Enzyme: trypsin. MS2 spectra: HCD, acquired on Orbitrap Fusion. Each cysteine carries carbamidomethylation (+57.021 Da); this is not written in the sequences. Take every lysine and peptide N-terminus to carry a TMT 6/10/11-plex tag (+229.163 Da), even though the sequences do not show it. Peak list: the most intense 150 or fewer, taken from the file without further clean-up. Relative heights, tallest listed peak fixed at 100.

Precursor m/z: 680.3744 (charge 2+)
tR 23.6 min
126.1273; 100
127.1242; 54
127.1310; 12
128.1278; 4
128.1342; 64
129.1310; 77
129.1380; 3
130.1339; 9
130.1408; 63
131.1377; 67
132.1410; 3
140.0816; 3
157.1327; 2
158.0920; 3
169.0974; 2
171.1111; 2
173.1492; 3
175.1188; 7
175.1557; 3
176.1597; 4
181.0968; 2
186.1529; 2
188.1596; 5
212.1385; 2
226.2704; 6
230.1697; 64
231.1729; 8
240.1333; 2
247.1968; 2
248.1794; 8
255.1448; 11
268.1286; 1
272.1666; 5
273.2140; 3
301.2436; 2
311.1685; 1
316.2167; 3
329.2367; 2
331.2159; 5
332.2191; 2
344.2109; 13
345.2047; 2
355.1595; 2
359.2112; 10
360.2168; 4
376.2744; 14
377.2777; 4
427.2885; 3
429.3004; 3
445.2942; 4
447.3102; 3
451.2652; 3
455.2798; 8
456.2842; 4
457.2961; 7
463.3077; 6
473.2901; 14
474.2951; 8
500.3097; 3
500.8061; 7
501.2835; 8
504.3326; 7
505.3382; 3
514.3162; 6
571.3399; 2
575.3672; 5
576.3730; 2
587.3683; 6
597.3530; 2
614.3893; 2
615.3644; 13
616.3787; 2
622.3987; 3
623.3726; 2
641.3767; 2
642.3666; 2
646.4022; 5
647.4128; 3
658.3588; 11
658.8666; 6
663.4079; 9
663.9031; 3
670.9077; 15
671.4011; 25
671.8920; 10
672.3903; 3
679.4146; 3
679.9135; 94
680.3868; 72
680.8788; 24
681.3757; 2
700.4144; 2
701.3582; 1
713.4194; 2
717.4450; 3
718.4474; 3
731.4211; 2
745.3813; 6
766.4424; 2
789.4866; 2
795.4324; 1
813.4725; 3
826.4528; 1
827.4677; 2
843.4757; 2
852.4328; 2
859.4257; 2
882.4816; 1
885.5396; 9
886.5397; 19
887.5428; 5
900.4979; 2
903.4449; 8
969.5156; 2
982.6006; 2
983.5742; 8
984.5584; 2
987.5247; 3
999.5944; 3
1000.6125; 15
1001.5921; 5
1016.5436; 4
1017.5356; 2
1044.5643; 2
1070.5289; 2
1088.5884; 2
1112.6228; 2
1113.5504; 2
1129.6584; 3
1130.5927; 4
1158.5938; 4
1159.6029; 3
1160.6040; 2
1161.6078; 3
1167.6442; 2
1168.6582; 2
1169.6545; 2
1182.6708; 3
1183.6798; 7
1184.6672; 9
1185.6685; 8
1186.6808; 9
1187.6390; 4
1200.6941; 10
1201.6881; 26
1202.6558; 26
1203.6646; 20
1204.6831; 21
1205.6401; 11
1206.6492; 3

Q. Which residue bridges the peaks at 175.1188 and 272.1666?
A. The two peaks differ by 97.0478; this matches proline (P), residue mass 97.0528.

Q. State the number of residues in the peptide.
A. A total of 11 residues.

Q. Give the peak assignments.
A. 126.1273 [reporter ion], 127.1242 [reporter ion], 127.1310 [reporter ion], 128.1278 [reporter ion], 128.1342 [reporter ion], 129.1310 [reporter ion], 129.1380 [reporter ion], 130.1339 [reporter ion], 130.1408 [reporter ion], 131.1377 [reporter ion], 132.1410 [reporter ion 13C], 158.0920 [y1-NH3], 175.1188 [y1], 230.1697 [intact tag], 231.1729 [intact tag 13C], 255.1448 [y2-NH3], 272.1666 [y2], 316.2167 [a1], 344.2109 [b1], 429.3004 [a2], 457.2961 [b2], 514.3162 [b3], 587.3683 [a4], 597.3530 [b4-H2O], 615.3644 [b4], 745.3813 [y7], 813.4725 [b6], 882.4816 [b7-H2O], 900.4979 [b7], 903.4449 [y9], 969.5156 [b8-H2O], 987.5247 [b8], 1016.5436 [y10], 1088.5884 [b9]

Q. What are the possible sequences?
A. NLGTPTSSTPR [confident, 99%]

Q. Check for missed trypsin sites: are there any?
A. There are none.

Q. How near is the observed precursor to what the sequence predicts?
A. The calculated m/z is 680.3751, so the error is -1.1 ppm.

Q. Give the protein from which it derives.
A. Phospholipid transfer protein C2CD2L (C2CD2L, O14523), residues 414 to 424.